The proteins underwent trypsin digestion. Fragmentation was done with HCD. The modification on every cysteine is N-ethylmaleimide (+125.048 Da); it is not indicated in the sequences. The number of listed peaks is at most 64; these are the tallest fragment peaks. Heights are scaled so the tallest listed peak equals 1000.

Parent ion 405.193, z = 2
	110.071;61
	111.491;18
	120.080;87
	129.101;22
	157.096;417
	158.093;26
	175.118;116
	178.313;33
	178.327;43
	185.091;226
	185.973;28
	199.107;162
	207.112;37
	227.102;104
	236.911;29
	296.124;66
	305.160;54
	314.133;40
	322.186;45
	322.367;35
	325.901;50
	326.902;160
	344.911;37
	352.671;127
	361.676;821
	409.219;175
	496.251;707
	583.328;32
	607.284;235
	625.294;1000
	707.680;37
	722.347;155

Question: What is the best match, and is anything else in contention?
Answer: SPESSFR
P(correct): 0.99

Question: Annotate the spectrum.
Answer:
120.080,F immonium
157.096,a2
158.093,y1-17
175.118,y1
185.091,b2
199.107,internal PE-28
227.102,internal PE
296.124,b3-18
305.160,y2-17
314.133,b3
322.186,y2
352.671,y6-18^2
361.676,y6^2
409.219,y3
496.251,y4
607.284,y5-18
625.294,y5
722.347,y6

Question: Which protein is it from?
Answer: Proteophosphoglycan ppg4 (Rt10032_c08g3432, A0A511KHJ8, Rhodotorula toruloides), residues 340 to 346; the same sequence is also encoded elsewhere (other genes: 2).

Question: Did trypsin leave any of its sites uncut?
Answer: Missed cleavages: none.